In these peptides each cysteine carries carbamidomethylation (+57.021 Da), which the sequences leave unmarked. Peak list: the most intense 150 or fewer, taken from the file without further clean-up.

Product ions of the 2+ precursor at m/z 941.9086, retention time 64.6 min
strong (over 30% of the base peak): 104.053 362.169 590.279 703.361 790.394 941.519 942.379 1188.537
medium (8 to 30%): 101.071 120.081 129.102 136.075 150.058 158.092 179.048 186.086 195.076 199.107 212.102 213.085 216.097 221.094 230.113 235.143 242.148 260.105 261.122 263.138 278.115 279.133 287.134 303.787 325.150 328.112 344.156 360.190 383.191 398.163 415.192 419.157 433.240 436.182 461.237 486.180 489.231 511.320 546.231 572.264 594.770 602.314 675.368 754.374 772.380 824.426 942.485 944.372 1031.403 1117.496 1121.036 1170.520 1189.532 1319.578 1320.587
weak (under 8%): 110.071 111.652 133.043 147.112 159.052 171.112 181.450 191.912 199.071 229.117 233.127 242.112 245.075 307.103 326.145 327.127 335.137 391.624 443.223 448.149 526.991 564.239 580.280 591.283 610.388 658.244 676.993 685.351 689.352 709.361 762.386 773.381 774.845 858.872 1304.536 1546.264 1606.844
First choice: TPYVELSPDDAMQTNAM
Posterior probability: 99%
Calculated monoisotopic mass: 1881.8125 Da | Explained intensity: 60% | Protein match: Metalloendopeptidase (LOC116301183, A0A6P8IH27) | Location: 247-263 | Observed mass: 1881.803 Da | Cleavage: one end was not made by the enzyme
Annotated peaks: {"101.071": "imm Q", "104.053": "imm M", "136.075": "imm Y", "150.058": "y1", "158.092": "int. NA-CO", "171.112": "a2", "186.086": "int. NA", "199.107": "b2", "212.102": "int. QT-H2O", "213.085": "int. PD", "216.097": "int. TN", "221.094": "y2", "229.117": "int. VE", "230.113": "int. QT", "233.127": "int. PY-CO", "235.143": "int. YV-CO", "260.105": "int. MQ", "261.122": "int. PY", "263.138": "int. YV", "287.134": "int. TNA", "328.112": "int. PDD", "335.137": "y3", "344.156": "b3-H2O", "360.190": "int. PYV", "362.169": "b3", "415.192": "int. QTNA", "419.157": "y4-NH3", "433.240": "a4", "436.182": "y4", "443.223": "b4-H2O", "461.237": "b4", "489.231": "int. PYVE", "546.231": "y5-H2O", "564.239": "y5", "572.264": "b5-H2O", "590.279": "b5", "591.283": "b5 iso1", "602.314": "int. PYVEL", "658.244": "int. PDDAMQ", "675.368": "a6", "685.351": "b6-H2O", "703.361": "b6", "772.380": "b7-H2O", "773.381": "b7-H2O iso1", "790.394": "b7", "1117.496": "b10", "1170.520": "b11-H2O", "1188.537": "b11", "1189.532": "b11 iso1", "1319.578": "b12", "1320.587": "b12 iso1"}

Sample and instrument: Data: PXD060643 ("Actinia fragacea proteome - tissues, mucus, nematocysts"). The sample analysed here came from Actinia fragacea. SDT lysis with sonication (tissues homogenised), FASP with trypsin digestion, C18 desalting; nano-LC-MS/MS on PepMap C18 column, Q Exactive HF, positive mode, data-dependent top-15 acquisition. The sample: extract: SDT buffer protein extract, trypsin digest. The digest was prepared with trypsin. Instrument = Q Exactive HF; fragmentation = HCD.